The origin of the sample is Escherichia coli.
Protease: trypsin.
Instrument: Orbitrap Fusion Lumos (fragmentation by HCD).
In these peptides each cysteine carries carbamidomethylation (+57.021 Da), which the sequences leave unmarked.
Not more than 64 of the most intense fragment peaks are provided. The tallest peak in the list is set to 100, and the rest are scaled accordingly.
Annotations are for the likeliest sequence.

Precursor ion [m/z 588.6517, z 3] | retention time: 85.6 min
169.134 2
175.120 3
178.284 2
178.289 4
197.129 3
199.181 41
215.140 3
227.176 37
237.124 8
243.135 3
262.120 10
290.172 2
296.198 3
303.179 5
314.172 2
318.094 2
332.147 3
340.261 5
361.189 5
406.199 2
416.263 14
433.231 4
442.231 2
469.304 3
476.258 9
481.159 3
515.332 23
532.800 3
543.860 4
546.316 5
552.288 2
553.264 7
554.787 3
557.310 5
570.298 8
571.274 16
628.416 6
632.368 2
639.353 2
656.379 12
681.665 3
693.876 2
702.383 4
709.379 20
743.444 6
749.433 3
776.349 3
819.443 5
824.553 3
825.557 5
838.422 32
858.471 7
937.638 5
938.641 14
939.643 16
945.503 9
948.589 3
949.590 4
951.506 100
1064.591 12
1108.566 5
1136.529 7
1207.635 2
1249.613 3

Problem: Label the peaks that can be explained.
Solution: y4 515.332, y3 416.263, b6 656.379, b2 262.120, y8 945.503, y7 858.471, b10 1136.529, y6 743.444, y5 628.416, b3 361.189, b5 557.310, y2 303.179, y9 1108.566, b7 819.443, y12(2+) 702.383, int. VPV 296.198, int. YSDD 481.159, y9(2+) 554.787, y1 175.120, b11 1249.613, int. SDD 318.094, b6-17 639.353, y12-17(2+) 693.876, y10 1207.635

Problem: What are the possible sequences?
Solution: FNVPVVYSDDIVLQR
Match probability: 0.99

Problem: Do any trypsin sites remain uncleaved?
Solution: None were missed.

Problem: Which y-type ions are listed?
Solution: y1, y2, y3, y4, y5, y6, y7, y8, y9, y10 and y12.

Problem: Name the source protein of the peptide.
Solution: HTH-type transcriptional regulator HexR (hexR, P46118), residues 153 to 167.

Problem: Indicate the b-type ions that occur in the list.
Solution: b2, b3, b5, b6, b7, b10 and b11.